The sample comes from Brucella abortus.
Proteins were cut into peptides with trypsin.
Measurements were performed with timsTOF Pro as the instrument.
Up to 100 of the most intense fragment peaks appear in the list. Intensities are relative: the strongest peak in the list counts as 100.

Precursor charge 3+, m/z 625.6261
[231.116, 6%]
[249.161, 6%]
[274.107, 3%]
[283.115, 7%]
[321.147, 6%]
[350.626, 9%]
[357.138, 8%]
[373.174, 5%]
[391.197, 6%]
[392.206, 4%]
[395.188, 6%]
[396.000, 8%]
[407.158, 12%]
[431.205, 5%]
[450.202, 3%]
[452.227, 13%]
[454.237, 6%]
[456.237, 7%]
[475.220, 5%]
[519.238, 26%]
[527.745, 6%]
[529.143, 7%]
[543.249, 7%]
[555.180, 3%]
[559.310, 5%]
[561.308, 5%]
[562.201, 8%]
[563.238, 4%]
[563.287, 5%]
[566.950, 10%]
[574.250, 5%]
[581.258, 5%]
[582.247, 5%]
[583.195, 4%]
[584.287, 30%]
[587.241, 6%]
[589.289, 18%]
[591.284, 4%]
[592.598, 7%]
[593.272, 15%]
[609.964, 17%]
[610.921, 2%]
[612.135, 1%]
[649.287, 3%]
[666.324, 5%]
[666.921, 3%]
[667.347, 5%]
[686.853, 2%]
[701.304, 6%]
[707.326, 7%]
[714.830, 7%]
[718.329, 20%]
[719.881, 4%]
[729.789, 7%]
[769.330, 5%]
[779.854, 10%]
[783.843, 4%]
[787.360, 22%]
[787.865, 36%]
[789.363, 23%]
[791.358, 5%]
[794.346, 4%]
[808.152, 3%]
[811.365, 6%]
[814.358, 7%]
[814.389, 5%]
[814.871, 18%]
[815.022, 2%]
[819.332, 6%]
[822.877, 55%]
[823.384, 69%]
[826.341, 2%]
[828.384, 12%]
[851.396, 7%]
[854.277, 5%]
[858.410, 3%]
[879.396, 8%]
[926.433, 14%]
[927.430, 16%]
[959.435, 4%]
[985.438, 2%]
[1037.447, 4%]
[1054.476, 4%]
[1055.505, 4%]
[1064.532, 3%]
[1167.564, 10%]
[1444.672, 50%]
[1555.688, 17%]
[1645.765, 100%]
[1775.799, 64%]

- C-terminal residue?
  It is arginine (R).

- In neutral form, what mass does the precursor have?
  1873.856 Da, where the mass equals 3 times (m/z − 1.00728).

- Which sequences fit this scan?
    VMAENYLQHAEHYNR: 99%

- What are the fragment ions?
  - b2, 231.116
- int. NYL, 391.197
- y6^2, 395.188
- int. ENY, 407.158
- y3, 452.227
- y8-17^2, 519.238
- y8^2, 527.745
- y9^2, 584.287
- y4, 589.289
- y5-17, 701.304
- y5, 718.329
- y12^2, 787.360
- y12^2 13C, 787.865
- y6, 789.363
- y13-17^2, 814.358
- y13^2, 822.877
- y13^2 13C, 823.384
- y14-18^2, 879.396
- y7, 926.433
- y7 13C, 927.430
- y8-17, 1037.447
- y8, 1054.476
- y9, 1167.564
- y11, 1444.672
- y12-18, 1555.688
- y14, 1775.799

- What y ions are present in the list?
  y3, y4, y5, y6, y7, y8, y9, y11, y12, y13 and y14.

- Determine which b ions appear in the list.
  b2.

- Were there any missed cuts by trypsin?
  Count: 0.